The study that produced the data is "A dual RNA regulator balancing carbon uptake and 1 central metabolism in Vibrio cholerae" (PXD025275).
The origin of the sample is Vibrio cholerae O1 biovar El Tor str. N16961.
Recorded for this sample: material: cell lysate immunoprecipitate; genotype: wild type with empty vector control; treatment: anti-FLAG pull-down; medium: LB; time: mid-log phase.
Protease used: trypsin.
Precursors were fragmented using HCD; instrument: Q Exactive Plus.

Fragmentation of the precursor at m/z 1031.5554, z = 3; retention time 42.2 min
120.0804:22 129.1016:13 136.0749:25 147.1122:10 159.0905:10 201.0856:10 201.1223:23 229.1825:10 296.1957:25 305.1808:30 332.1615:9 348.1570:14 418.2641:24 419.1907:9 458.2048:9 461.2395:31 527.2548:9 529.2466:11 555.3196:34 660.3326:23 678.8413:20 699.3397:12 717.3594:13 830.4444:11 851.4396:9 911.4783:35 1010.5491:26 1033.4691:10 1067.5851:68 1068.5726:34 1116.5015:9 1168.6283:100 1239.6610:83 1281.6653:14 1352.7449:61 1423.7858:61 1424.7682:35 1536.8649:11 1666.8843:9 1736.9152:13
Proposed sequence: ISIM(+15.99)AGAGINAQNVAEIALATGVNELHLSAK
Probability correct: 0.99
Modified residues: oxidation on M4; Elemental formula: C133H226N38O44S; Protein match: PF03932 family protein CutC (cutC, Q9KU00); Position in protein: 175-205; Organism: Vibrio cholerae; Precursor neutral mass: 3091.644 Da
Matched peaks:
| m/z | ion |
|---|---|
| 129.1016 | y1-H2O |
| 147.1122 | y1 |
| 201.0856 | int. AE |
| 201.1223 | b2 |
| 296.1957 | b3-H2O |
| 305.1808 | y3 |
| 332.1615 | int. IM(+15.99)A |
| 348.1570 | int. SIM(+15.99) |
| 418.2641 | y4 |
| 419.1907 | int. SIM(+15.99)A |
| 461.2395 | b4 |
| 555.3196 | y5 |
| 660.3326 | b7 |
| 699.3397 | b8-H2O |
| 717.3594 | b8 |
| 830.4444 | b9 |
| 911.4783 | y8 |
| 1010.5491 | y9 |
| 1067.5851 | y10 |
| 1168.6283 | y11 |
| 1239.6610 | y12 |
| 1352.7449 | y13 |
| 1423.7858 | y14 |
| 1536.8649 | y15 |